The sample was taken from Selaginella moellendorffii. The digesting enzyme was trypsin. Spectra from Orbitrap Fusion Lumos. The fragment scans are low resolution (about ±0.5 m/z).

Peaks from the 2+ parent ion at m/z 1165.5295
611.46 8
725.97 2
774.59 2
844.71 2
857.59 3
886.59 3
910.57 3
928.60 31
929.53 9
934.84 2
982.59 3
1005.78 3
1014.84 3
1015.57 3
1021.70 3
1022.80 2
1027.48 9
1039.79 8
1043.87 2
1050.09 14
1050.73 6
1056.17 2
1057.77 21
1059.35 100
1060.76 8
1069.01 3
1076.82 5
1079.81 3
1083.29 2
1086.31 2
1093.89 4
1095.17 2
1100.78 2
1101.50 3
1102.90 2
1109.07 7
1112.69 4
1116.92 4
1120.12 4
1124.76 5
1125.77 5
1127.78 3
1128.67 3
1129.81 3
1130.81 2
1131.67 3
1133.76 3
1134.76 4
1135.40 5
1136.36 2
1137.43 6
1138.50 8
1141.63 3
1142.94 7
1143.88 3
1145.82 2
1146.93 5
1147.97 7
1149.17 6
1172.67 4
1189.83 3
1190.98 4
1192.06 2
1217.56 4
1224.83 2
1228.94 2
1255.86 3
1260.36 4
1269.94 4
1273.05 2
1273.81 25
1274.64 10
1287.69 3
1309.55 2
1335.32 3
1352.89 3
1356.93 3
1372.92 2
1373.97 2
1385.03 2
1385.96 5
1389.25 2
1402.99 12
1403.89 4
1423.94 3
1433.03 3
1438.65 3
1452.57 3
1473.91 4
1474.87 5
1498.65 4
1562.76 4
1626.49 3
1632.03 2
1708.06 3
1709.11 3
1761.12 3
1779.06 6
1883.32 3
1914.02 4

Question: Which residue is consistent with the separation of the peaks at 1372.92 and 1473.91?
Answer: A residue mass of 101.05, that of threonine (T), matches the observed gap of 100.99.

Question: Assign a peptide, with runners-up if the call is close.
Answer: NVPLQASM(+15.99)TVTDEPGYYEDGK
Conf.: 99%
Competing matches: -

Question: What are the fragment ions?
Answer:
| m/z | ion |
|---|---|
| 611.46 | y5 |
| 774.59 | y6 |
| 928.60 | y8 |
| 1172.67 | y10 |
| 1372.92 | y12 |
| 1473.91 | y13 |
| 1779.06 | y16 |
| 1059.35 | y19²⁺ |
| 857.59 | b8 |
| 1402.99 | b13 |
| 1050.09 | y19-H2O²⁺ |
| 1039.79 | b10-H2O |
| 1255.86 | b12-H2O |
| 1057.77 | b10 or y9 |
| 1273.81 | b12 or y11 |
| 929.53 | y8+i |
| 1373.97 | y12+i |
| 1403.89 | b13+i |

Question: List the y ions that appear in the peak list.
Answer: y5, y6, y8, y10, y12, y13, y16 and y19.

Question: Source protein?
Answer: Xaa-Pro aminopeptidase (SELMODRAFT_186551, D8T8Z2), residues 519 to 539 (other genes whose proteins hold it: 1).

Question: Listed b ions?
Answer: b8 and b13.